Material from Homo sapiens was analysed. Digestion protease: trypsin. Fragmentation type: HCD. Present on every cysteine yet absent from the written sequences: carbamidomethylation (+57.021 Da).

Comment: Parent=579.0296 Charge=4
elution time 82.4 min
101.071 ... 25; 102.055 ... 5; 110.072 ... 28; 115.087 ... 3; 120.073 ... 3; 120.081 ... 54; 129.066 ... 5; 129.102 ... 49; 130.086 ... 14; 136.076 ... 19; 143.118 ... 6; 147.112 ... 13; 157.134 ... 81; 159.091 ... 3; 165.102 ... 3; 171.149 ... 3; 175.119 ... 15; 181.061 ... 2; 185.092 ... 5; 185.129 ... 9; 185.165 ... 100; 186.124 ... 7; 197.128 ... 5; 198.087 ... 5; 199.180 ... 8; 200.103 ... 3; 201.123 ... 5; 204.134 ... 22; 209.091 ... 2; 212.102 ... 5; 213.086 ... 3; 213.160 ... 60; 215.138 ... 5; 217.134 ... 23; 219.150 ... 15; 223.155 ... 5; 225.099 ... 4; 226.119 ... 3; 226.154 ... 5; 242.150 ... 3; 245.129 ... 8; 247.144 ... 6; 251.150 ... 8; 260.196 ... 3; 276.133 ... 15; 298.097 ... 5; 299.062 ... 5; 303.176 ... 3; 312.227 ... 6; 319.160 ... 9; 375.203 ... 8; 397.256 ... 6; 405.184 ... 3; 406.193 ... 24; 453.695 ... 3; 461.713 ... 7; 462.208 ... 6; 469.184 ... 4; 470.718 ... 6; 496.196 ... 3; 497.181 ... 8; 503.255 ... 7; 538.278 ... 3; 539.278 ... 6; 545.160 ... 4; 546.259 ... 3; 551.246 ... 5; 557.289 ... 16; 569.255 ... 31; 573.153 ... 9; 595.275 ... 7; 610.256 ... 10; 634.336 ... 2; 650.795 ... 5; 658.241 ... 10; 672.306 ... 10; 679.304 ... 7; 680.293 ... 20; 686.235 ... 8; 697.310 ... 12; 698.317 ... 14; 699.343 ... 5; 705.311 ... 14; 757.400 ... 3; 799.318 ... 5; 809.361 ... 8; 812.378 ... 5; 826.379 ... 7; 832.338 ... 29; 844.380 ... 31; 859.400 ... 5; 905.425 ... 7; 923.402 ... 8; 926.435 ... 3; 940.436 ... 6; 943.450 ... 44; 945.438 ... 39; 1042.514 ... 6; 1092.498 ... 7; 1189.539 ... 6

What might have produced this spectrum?
AIQTM[Oxidation]HLAQNPFICDCHLK, high

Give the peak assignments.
[(147.112, "y1"), (260.196, "y2"), (397.256, "y3"), (557.289, "y4"), (672.306, "y5"), (832.338, "y6"), (945.438, "y7"), (1092.498, "y8"), (1189.539, "y9"), (595.275, "y9++"), (185.129, "b2"), (698.317, "b6"), (129.102, "y1-H2O"), (130.086, "y1-NH3"), (539.278, "y4-H2O"), (812.378, "b14-H2O++"), (157.134, "a2"), (573.153, "internal CDCH"), (101.071, "immonium Q"), (110.072, "immonium H"), (120.081, "immonium F")]

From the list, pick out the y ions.
y1, y2, y3, y4, y5, y6, y7, y8 and y9.

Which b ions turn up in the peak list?
b2 and b6.

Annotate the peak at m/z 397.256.
m/z 397.256 is due to y3, that is, the last 3 residues (HLK), charge 1+.

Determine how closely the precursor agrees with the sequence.
The m/z calculates to 579.0289, so the error is +1.2 ppm.